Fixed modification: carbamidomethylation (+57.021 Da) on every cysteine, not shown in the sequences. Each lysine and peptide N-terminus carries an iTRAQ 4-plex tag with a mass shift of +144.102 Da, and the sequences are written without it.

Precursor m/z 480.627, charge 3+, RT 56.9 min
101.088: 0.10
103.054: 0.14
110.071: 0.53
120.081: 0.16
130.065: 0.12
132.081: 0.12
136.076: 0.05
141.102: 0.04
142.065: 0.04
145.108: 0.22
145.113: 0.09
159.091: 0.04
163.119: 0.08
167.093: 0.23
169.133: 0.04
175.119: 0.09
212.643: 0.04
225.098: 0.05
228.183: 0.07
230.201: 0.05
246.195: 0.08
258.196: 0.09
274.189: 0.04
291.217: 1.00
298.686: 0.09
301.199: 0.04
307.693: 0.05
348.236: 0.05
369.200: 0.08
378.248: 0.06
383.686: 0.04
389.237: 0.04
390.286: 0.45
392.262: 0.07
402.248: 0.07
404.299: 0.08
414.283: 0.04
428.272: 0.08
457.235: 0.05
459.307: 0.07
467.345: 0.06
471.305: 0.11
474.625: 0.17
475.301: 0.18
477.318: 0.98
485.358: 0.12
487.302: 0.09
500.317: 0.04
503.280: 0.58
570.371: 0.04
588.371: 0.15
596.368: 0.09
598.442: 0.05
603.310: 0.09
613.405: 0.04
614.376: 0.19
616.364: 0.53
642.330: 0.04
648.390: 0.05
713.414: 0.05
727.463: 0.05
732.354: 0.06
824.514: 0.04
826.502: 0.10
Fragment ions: {"291.22": "y1 +K", "390.29": "y2 +V", "477.32": "y3 +S", "614.38": "y4 +H", "307.69": "y4++", "727.46": "y5 +L", "824.51": "y6 +P", "258.20": "b1 +L", "389.24": "b2 +M", "503.28": "b3 +N", "616.36": "b4 +L", "713.41": "b5 +P", "826.50": "b6 +L", "274.19": "y1-NH3", "459.31": "y3-H2O", "596.37": "y4-H2O", "298.69": "y4-H2O++", "230.20": "a1", "588.37": "a4", "474.63": "precursor-H2O+++", "225.10": "internal-HS", "110.07": "Imm-H"}
Peptide call: LMNLPLHSVK, 99%
Mods: only the fixed ones | Chemical formula: C60[13C]6H114N16[15N]2O15S | Backbone bonds with an ion: 9 of 9 | Source protein: Protein Niban 1 (NIBAN1, Q9BZQ8) | Position in protein: 396-405 | Neutral mass: 1438.859 Da

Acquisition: Sample species: Homo sapiens. The sample: material: brain vessel tissue; groups in itraq mix: control and three intracranial aneurysm subgroups (pooled). Proteolysis: trypsin. The fragmentation method was HCD, and the measurements were made on LTQ Orbitrap.